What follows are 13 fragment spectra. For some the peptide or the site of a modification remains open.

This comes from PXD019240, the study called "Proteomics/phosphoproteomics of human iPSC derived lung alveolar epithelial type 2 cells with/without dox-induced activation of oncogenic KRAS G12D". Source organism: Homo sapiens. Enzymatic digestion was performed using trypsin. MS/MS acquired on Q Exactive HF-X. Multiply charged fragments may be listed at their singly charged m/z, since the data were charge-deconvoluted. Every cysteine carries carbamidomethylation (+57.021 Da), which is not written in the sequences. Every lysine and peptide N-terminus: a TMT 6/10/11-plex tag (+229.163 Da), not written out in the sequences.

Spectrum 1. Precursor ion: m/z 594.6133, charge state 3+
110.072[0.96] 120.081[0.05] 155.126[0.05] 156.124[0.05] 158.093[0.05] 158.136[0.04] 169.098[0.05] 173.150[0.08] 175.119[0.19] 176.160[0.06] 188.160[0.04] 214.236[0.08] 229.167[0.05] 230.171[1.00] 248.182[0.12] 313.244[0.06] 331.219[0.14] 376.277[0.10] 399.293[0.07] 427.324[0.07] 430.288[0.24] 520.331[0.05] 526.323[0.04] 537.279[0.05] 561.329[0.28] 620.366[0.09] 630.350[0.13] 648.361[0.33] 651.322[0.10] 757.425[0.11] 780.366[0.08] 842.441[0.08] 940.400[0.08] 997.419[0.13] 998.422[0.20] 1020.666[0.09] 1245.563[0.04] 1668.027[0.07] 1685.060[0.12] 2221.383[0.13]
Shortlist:
#1 TVMSHGCENFNTR (confidence 0.99)
PTMs: only the fixed ones; Backbone bonds with an ion: 10 of 12; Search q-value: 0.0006
Assignments: y1+ +R (175.119); y4+ +FNT (537.279); y5+ +N (651.322); y6+ +E (780.366); y7+ +C (940.400); y8+ +G (997.419); b1+ +T (331.219); b2+ +V (430.288); b3+ +M (561.329); b4+ +S (648.361); b6+ +HG (842.441); b9+ +CEN (1245.563); y1-NH3+ (158.093); b4-H2O+ (630.350); a4+ (620.366); imm(H) (110.072); imm(F) (120.081); whole tag (230.171)

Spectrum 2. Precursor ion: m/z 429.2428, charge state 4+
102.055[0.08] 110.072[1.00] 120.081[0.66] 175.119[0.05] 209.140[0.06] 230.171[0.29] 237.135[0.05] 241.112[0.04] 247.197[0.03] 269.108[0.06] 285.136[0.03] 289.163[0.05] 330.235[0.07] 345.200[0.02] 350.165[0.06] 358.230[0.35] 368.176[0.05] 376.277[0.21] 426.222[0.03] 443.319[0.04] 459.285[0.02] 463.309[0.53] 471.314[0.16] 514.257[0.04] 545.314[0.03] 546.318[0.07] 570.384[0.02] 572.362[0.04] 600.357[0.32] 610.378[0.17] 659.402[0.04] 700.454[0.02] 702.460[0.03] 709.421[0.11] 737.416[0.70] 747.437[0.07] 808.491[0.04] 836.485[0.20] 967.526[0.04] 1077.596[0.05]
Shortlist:
#1 QLEHVMHFSK (confidence 0.99)
PTMs: only the fixed ones; Backbone bonds with an ion: 9 of 9; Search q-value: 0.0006
Assignments: y1+ +K (376.277); y2+ +S (463.309); y3+ +F (610.378); y4+ +H (747.437); b1+ +Q (358.230); b2+ +L (471.314); b3+ +E (600.357); b4+ +H (737.416); b5+ +V (836.485); b6+ +M (967.526); a1+ (330.235); a2+ (443.319); a3+ (572.362); a4+ (709.421); a5+ (808.491); int. HV-CO (209.140); int. HV (237.135); int. MH-CO (241.112); int. MH (269.108); int. HF (285.136); int. HVM (368.176); imm(E) (102.055); imm(H) (110.072); imm(F) (120.081); whole tag (230.171)

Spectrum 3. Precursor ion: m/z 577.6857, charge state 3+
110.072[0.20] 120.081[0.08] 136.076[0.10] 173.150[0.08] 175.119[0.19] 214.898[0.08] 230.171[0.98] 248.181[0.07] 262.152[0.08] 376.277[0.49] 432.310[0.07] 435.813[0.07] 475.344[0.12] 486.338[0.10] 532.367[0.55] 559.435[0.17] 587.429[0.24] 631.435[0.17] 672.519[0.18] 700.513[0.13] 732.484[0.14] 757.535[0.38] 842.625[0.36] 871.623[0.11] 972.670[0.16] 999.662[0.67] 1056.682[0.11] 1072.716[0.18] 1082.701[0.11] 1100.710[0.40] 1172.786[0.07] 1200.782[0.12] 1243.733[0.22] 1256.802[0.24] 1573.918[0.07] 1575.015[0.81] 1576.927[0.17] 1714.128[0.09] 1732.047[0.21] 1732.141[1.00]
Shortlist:
#1 IKGVEEEVLTR (confidence 0.65)
Assignments: y1+ +R (175.119); b2+ +IK (700.513); b3+ +G (757.535); b7+ (1243.733); a2+ (672.519); whole tag (230.171)

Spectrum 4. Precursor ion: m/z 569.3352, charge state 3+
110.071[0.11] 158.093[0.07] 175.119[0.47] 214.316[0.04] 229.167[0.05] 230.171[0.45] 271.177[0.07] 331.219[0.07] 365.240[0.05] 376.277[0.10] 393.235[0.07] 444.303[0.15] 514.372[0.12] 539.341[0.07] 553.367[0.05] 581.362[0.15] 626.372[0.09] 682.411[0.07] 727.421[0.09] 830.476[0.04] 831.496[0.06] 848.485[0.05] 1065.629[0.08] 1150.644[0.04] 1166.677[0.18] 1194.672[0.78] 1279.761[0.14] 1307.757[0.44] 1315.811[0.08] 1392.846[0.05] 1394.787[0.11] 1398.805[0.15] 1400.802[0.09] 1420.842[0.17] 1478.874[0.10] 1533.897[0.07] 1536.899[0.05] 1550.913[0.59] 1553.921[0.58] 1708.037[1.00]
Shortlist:
#1 TIHTPSLTSYK (confidence 0.90)
PTMs: only the fixed ones; Backbone bonds with an ion: 8 of 10; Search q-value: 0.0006
Assignments: y1+ +K (376.277); y2+ +Y (539.341); y3+ +S (626.372); y4+ +T (727.421); b1+ +T (331.219); b2+ +I (444.303); b3+ +H (581.362); b4+ +T (682.411); b6-H2O+ (848.485); a3+ (553.367); imm(H) (110.071); whole tag (230.171)

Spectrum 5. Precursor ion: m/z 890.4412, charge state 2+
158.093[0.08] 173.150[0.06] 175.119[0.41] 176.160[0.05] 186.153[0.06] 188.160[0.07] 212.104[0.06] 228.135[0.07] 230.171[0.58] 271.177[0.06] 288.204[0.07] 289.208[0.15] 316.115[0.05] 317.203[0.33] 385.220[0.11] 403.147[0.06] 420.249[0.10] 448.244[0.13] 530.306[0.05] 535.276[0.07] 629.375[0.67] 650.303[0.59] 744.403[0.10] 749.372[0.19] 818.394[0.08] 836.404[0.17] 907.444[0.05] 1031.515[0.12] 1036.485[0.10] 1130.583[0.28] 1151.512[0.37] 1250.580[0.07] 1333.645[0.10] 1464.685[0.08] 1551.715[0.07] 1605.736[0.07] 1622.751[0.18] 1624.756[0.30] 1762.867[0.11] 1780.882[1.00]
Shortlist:
#1 SMSDVSAEDVQNLR (confidence 0.99)
PTMs: only the fixed ones; Backbone bonds with an ion: 12 of 13; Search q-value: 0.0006
Assignments: y1+ +R (175.119); y2+ +L (288.204); y4+ +QN (530.306); y5+ +V (629.375); y6+ +D (744.403); y9+ +SAE (1031.515); y10+ +V (1130.583); b1+ +S (317.203); b2+ +M (448.244); b3+ +S (535.276); b4+ +D (650.303); b5+ +V (749.372); b6+ +S (836.404); b7+ +A (907.444); b8+ +E (1036.485); b9+ +D (1151.512); b10+ +V (1250.580); y1-NH3+ (158.093); y2-NH3+ (271.177); y3-NH3+ (385.220); b6-H2O+ (818.394); a1+ (289.208); a2+ (420.249); int. VQ (228.135); int. AED (316.115); int. SAED (403.147); whole tag (230.171)

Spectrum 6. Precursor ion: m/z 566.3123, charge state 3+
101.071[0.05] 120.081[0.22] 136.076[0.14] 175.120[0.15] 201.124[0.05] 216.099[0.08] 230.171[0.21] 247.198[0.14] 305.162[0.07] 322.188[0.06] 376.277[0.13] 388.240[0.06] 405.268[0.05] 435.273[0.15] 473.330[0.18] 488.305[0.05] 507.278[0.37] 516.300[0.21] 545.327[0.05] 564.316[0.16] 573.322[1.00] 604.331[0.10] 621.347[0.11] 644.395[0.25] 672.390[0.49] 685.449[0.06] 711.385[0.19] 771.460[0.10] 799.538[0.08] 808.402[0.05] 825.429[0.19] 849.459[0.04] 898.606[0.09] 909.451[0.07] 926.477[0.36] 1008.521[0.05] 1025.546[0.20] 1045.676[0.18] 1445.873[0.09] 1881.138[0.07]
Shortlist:
#1 GTQGVVTNFEIFR (confidence 0.99)
PTMs: only the fixed ones; Backbone bonds with an ion: 11 of 12; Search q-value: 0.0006
Assignments: y1+ +R (175.120); y2+ +F (322.188); y3+ +I (435.273); y4+ +E (564.316); y5+ +F (711.385); y6+ +N (825.429); y7+ +T (926.477); y8+ +V (1025.546); b2+ +GT (388.240); b3+ +Q (516.300); b4+ +G (573.322); b5+ +V (672.390); b6+ +V (771.460); y2-NH3+ (305.162); y6-NH3+ (808.402); y7-NH3+ (909.451); y8-NH3+ (1008.521); a3+ (488.305); a4+ (545.327); a5+ (644.395); int. VT (201.124); int. TN (216.099); imm(Q) (101.071); imm(F) (120.081); whole tag (230.171)

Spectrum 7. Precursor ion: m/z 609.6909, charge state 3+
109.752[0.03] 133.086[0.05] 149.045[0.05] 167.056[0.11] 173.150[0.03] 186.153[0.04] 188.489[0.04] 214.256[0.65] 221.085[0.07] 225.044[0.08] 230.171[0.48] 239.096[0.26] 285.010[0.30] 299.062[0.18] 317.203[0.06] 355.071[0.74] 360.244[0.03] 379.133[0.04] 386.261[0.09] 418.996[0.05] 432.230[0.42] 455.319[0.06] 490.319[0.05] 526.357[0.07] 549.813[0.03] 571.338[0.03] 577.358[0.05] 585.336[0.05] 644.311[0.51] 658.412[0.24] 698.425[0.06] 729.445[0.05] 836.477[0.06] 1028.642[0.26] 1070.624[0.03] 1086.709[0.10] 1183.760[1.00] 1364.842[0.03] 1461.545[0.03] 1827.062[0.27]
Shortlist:
#1 SDPDPKAPANK (confidence 0.99)
PTMs: only the fixed ones; Backbone bonds with an ion: 7 of 10; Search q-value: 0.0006
Assignments: y2+ +NK (490.319); y4+ +PA (658.412); y5+ +A (729.445); y6+ +K (1086.709); y7+ +P (1183.760); y9++ +PD (698.425); b1+ +S (317.203); b2+ +D (432.230); b4+ +PD (644.311); b6++ +PK (549.813); b7++ +A (585.336); prec+ (1827.062); int. PKA (526.357); whole tag (230.171)

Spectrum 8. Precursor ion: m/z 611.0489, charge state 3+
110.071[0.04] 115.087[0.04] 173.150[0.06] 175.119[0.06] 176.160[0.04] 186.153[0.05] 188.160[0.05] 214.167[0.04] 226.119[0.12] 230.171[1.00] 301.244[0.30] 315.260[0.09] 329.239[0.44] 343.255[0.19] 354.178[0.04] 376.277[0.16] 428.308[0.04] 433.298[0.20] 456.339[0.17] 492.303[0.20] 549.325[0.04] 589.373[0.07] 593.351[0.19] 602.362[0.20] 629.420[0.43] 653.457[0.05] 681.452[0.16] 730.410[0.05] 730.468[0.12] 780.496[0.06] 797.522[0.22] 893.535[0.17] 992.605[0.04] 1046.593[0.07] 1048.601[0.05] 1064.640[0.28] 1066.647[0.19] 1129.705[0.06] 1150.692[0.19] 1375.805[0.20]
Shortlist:
#1 LLPGAPQQPPKAR (confidence 0.90)
PTMs: only the fixed ones; Backbone bonds with an ion: 5 of 12; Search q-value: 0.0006
Assignments: y1+ +R (175.119); y5+ (797.522); y8+ +PQQ (1150.692); y11+ +PGA (1375.805); b1+ +L (343.255); b2+ +L (456.339); b5+ +PGA (681.452); y5-NH3+ (780.496); a1+ (315.260); a5+ (653.457); int. PGA (226.119); int. PQQ (354.178); whole tag (230.171)

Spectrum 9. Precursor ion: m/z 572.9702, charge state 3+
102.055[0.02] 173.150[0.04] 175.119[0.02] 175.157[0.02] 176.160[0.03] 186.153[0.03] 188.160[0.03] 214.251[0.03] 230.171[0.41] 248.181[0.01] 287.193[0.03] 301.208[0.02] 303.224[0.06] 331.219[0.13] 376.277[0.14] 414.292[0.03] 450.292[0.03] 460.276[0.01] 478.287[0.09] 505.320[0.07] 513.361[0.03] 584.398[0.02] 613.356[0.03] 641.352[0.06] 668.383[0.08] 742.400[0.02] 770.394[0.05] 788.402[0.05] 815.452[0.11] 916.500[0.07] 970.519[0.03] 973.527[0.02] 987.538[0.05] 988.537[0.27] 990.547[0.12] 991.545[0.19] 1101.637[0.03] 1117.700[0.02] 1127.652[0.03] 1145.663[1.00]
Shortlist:
#1 ALVAEQEDSEIQR (confidence 0.90)
PTMs: only the fixed ones; Backbone bonds with an ion: 5 of 12; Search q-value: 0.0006
Assignments: y1+ +R (175.119); b1+ +A (301.208); b2+ +L (414.292); b3+ +V (513.361); b4+ +A (584.398); imm(E) (102.055); whole tag (230.171)

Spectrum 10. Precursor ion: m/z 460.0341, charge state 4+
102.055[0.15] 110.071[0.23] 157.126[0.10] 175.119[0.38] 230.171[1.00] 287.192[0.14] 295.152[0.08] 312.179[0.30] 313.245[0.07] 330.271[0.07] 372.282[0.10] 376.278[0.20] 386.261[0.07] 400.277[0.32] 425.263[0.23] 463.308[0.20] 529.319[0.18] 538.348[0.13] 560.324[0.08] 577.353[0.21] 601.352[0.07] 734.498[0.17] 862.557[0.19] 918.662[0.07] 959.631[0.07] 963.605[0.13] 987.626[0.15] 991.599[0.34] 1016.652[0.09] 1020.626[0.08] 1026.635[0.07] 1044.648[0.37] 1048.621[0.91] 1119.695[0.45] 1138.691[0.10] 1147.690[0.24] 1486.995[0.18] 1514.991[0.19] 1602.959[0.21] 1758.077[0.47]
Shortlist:
#1 FKQEGVLNSK (confidence 0.99)
PTMs: only the fixed ones; Backbone bonds with an ion: 8 of 9; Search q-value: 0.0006
Assignments: y1+ +K (376.278); y2+ +S (463.308); y3+ +N (577.353); b2+ +FK (734.498); b3+ +Q (862.557); b4+ +E (991.599); b5+ +G (1048.621); b6+ +V (1147.690); y3-NH3+ (560.324); a4+ (963.605); a5+ (1020.626); a6+ (1119.695); imm(E) (102.055); whole tag (230.171)

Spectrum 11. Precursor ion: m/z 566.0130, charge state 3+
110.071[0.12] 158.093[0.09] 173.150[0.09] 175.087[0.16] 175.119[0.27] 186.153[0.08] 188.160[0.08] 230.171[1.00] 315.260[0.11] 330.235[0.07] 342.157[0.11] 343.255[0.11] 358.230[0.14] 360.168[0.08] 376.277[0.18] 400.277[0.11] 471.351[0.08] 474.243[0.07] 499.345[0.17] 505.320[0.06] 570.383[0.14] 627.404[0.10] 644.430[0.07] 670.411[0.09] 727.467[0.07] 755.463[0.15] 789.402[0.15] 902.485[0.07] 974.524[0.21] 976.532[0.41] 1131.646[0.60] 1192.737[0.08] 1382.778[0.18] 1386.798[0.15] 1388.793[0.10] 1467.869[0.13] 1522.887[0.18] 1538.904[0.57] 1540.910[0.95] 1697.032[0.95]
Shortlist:
#1 QFSELKEK (confidence 0.90)
PTMs: only the fixed ones; Backbone bonds with an ion: 3 of 7; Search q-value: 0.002
Assignments: y1+ +K (376.277); y2+ +E (505.320); b1+ +Q (358.230); a1+ (330.235); whole tag (230.171)

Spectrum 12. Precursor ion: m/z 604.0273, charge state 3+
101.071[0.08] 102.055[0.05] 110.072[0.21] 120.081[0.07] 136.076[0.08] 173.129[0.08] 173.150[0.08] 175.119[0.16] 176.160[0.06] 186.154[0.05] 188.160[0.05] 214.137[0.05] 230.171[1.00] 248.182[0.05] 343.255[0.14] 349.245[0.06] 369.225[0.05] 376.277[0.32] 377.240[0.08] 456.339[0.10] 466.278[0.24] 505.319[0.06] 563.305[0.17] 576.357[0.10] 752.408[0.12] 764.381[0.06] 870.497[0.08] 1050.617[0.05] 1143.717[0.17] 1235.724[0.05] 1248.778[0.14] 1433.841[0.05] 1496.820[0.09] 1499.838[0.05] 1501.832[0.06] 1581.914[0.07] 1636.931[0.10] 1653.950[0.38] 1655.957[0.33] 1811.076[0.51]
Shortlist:
#1 FADSNLKAEK (confidence 0.99)
PTMs: only the fixed ones; Backbone bonds with an ion: 6 of 9; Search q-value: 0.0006
Assignments: y1+ +K (376.277); y2+ +E (505.319); y3+ +A (576.357); y9+ (1433.841); b1+ +F (377.240); b3+ +AD (563.305); b5+ +SN (764.381); y6-NH3+ (1143.717); a1+ (349.245); imm(E) (102.055); imm(F) (120.081); whole tag (230.171)

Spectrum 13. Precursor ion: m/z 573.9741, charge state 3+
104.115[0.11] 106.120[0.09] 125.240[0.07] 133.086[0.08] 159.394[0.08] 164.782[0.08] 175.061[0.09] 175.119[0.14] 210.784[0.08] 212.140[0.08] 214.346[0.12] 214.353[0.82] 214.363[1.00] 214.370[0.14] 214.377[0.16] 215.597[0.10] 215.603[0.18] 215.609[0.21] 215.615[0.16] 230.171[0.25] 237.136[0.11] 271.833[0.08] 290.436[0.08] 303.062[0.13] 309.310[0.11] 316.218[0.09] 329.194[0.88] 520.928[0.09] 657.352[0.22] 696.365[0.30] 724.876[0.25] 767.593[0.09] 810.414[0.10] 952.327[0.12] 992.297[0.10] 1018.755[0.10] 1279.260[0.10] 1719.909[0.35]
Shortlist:
#1 NGAAGGPRPAPTDGPR (confidence 0.90)
PTMs: only the fixed ones; Backbone bonds with an ion: 5 of 15; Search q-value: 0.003
Assignments: y1+ +R (175.119); y3+ +GP (329.194); y8+ (810.414); b6+ (657.352); b13++ (696.365); b14++ +G (724.876); a1+ (316.218); prec+ (1719.909); whole tag (230.171)